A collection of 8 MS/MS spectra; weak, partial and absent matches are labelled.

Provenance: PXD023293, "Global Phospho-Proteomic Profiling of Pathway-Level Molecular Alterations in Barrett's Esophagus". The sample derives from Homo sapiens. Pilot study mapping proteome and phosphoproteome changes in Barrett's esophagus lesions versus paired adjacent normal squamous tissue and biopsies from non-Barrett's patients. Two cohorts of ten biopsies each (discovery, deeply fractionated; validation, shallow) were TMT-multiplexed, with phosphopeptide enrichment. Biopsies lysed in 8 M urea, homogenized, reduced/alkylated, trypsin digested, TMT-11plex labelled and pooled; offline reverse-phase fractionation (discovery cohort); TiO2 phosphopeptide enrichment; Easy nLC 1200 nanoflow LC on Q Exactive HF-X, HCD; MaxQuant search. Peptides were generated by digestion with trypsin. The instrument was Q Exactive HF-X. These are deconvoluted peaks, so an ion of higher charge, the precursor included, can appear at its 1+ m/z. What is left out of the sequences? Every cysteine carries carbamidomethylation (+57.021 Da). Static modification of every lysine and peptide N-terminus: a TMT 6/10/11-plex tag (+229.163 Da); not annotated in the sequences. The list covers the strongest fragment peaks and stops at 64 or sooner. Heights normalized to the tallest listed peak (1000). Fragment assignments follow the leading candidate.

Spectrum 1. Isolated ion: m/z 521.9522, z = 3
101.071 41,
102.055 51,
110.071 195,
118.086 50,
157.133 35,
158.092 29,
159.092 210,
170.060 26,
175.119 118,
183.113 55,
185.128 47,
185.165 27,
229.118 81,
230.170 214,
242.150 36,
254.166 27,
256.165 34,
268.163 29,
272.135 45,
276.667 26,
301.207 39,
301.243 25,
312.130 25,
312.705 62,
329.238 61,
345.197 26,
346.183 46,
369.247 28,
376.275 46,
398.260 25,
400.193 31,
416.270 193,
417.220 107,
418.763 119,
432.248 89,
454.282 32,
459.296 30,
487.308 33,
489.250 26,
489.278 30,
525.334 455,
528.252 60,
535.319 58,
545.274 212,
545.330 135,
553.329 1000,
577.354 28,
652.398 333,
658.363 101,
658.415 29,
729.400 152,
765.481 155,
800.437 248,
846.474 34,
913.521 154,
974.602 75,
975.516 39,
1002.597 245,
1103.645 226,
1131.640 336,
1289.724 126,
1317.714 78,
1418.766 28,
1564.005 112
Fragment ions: no assignments
First choice: unknown

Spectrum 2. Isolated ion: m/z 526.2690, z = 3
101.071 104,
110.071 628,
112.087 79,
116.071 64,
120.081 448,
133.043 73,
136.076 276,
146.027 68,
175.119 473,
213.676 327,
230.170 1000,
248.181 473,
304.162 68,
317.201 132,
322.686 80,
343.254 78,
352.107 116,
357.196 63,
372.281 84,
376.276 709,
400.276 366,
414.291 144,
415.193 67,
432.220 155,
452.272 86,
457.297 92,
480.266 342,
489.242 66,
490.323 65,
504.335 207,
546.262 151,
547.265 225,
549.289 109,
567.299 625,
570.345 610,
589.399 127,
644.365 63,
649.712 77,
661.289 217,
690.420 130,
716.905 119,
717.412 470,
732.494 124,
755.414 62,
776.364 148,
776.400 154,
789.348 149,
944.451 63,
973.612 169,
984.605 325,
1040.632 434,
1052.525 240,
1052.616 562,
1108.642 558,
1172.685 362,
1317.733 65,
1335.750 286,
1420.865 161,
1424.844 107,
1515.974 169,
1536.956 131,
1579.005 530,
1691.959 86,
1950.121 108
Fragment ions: 112.087 = R-NH3 immonium, 175.119 = y1, 230.170 = tag ion, 304.162 = y2, 415.193 = y4-NH3, 432.220 = y4, 489.242 = y5
First choice: GGRGGGRGGM(ox)GAGER
Conf.: 0.65

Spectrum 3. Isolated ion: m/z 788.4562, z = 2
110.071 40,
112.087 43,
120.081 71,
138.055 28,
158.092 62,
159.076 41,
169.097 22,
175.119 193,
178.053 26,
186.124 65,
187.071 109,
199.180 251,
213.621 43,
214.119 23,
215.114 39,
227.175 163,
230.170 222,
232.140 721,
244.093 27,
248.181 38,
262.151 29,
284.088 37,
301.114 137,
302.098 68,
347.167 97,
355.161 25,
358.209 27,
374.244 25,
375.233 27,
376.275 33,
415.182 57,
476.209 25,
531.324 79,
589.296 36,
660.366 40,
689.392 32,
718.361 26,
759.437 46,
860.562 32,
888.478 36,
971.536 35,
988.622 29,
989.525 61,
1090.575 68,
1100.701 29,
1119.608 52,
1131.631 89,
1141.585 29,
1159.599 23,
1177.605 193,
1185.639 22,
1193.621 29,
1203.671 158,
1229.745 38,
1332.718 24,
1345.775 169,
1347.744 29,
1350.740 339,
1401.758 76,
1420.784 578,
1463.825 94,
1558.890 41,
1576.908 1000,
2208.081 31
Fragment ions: no assignments
First choice: unassigned

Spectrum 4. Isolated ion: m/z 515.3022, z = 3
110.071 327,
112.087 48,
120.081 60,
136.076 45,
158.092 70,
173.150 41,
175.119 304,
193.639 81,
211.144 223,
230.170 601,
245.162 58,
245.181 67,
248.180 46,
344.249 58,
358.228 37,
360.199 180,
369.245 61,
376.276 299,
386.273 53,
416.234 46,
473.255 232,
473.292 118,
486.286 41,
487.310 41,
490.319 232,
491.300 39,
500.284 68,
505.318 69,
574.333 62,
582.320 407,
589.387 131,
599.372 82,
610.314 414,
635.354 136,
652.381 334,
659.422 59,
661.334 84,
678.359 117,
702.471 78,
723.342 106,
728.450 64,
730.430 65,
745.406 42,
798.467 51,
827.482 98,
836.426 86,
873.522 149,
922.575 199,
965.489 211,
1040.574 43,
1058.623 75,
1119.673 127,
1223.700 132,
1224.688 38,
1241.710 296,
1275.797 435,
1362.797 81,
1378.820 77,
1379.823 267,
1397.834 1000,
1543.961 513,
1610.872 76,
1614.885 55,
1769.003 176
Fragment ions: 110.071 = H immonium, 112.087 = R-NH3 immonium, 193.639 = b1^2+, 230.170 = tag ion, 376.276 = y1, 386.273 = b1, 473.255 = y5^2+, 487.310 = y2-H2O, 505.318 = y2
First choice: RNVHM(ox)REK
Conf.: 0.45

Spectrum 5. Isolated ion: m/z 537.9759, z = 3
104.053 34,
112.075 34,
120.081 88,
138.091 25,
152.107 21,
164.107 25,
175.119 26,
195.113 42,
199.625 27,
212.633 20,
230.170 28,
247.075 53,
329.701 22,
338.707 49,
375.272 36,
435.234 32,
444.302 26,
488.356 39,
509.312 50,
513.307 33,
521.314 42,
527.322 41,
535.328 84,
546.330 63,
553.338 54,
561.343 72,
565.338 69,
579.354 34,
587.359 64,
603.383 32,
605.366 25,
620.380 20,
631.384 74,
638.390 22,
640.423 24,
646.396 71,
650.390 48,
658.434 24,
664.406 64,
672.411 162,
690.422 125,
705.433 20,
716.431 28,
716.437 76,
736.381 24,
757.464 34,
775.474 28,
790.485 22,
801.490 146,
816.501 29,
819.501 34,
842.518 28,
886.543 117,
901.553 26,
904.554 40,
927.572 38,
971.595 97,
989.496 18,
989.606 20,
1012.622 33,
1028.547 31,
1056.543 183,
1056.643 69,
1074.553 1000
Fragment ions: 104.053 = M immonium, 120.081 = F immonium, 175.119 = y1, 230.170 = tag ion, 435.234 = y3, 444.302 = b2, 640.423 = b4-H2O, 658.434 = b4, 736.381 = y6
First choice: TLITFAGMIPYR
Conf.: 0.50

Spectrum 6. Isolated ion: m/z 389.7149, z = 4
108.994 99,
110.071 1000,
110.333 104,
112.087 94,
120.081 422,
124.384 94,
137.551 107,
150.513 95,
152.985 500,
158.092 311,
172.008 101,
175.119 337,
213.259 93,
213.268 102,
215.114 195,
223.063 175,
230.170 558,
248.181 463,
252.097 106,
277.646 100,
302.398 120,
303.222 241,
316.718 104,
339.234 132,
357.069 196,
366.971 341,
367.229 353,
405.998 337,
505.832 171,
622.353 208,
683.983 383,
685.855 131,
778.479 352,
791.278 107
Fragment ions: no assignments
First choice: no peptide assigned

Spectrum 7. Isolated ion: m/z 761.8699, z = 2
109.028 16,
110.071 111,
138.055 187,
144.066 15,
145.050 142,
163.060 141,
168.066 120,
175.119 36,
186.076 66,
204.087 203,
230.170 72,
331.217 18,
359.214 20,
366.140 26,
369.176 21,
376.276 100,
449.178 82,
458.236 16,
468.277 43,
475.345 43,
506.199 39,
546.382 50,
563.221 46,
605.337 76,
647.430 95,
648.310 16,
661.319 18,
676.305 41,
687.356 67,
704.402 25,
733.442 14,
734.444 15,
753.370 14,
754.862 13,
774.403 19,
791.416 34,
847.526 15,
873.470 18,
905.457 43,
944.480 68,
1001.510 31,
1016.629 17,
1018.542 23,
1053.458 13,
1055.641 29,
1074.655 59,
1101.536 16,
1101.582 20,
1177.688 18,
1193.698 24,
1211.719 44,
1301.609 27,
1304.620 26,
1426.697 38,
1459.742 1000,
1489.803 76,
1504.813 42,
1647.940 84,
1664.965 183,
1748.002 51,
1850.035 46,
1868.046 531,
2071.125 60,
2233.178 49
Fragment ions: no assignments
First choice: unassigned

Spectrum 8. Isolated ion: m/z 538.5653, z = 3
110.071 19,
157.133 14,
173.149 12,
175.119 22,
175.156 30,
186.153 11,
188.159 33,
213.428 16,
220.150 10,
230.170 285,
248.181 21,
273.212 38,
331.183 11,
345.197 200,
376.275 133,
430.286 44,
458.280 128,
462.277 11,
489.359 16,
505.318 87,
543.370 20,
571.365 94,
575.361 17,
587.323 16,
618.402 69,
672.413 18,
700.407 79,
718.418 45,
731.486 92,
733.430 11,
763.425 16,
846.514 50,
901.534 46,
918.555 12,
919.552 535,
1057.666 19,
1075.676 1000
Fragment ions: no assignments
First choice: no confident match